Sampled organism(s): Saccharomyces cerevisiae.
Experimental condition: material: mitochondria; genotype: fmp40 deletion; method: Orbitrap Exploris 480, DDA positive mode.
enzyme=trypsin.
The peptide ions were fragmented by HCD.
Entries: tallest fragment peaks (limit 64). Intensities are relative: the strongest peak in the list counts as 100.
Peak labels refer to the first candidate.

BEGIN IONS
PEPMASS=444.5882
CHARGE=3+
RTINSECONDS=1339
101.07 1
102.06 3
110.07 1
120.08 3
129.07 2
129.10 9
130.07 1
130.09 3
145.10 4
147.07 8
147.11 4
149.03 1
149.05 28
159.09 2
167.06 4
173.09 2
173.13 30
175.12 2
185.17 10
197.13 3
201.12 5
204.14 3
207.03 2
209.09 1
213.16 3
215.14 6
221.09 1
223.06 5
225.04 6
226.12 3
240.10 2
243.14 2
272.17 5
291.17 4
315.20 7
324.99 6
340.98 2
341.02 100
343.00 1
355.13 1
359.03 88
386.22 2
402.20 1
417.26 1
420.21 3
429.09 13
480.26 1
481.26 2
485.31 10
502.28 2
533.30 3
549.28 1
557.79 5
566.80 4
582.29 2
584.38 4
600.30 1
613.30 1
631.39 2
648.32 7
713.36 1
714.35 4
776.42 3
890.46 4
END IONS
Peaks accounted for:
mz,ion
147.11,y1
417.26,y3
631.39,y5
129.10,y1-H2O
130.09,y1-NH3
102.06,imm. E
159.09,imm. W
Peptide matches:
- KGLWSETLNRK (0.55)
- none of these (0.45)
Probable second peptide in the scan: SLEINKDIESGK (3+), giving b2 201.12, y2 204.14, y3 291.17, y4 420.21, y5 533.30, y6 648.32, y8 890.46